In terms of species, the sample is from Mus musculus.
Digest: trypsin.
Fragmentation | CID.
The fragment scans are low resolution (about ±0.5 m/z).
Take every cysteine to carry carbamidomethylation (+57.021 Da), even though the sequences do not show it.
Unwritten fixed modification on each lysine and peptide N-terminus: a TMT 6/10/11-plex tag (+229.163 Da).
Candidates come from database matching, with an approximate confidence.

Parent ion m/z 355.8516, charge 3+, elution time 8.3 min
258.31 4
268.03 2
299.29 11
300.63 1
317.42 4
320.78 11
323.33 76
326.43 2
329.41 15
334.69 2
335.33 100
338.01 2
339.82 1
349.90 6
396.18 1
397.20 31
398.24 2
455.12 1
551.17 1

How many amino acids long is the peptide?
7 residues in total.

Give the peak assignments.
258.31 y4^2; 335.33 y6^2 +PG; 397.20 b1 +S[+79.9663]; 326.43 y6-H2O^2; 323.33 prec-H3PO4^3; 349.90 prec-H2O^3; 398.24 b1 13C

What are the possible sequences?
#1 S[+79.9663]PGPSRR, fairly high

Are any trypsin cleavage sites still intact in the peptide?
Yes, 1: after R6.

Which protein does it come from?
Serine/threonine-protein kinase DCLK1 (Dclk1, Q9JLM8), residues 298 to 304.